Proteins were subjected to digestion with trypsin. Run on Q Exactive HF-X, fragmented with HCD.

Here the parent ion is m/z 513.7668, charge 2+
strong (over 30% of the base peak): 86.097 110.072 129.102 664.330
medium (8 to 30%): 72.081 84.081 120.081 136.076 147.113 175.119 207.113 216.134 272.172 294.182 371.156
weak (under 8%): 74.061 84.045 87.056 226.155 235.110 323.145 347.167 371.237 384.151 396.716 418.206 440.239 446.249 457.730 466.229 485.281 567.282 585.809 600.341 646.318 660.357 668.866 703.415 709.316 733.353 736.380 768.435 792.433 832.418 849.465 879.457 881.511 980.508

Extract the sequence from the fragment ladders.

Precursor m/z 513.7668 at 2+ works out to 1025.519 Da neutral mass.

Stepping through the y ions from the C-terminus, beginning from water plus a proton (19.018):
y1 147.113: +128.095 = K
y2 294.182: +147.069 = F
y4 466.229: +172.047 = possibly D + G
y5 567.282: +101.053 = T
y6 664.330: +97.048 = P
y7 792.433: +128.103 = K
y8 879.457: +87.024 = S
The last y ion falls 147.07 short of MH+, which corresponds to F

b ladder as read from the N-terminus, with a proton (1.007) as the base:
b2 235.110: +234.103 = possibly A + Y, or F + S, or H + P
b(n) 733.353: +498.243 = a stretch that the mass alone does not identify
Gap between the last b ion and the whole peptide (MH+, less water): 275.16 = possibly F + K

These steps get as far as FSKPT(172.047 Da)FK, leaving the gaps open.

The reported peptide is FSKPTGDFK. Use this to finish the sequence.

The gap of 172.047 is GD, calculated 172.048.
Total: 1025.518 Da calculated, 1025.519 Da from the precursor.

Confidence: 99%
Peak labels: 147.113 y1; 294.182 y2; 466.229 y4; 567.282 y5; 664.330 y6; 792.433 y7; 396.716 y7(2+); 879.457 y8; 440.239 y8(2+); 235.110 b2; 733.353 b7; 129.102 y1-18; 646.318 y6-18; 207.113 a2; 371.156 int. PTGD; 74.061 immonium T; 84.081 immonium K-17; 120.081 immonium F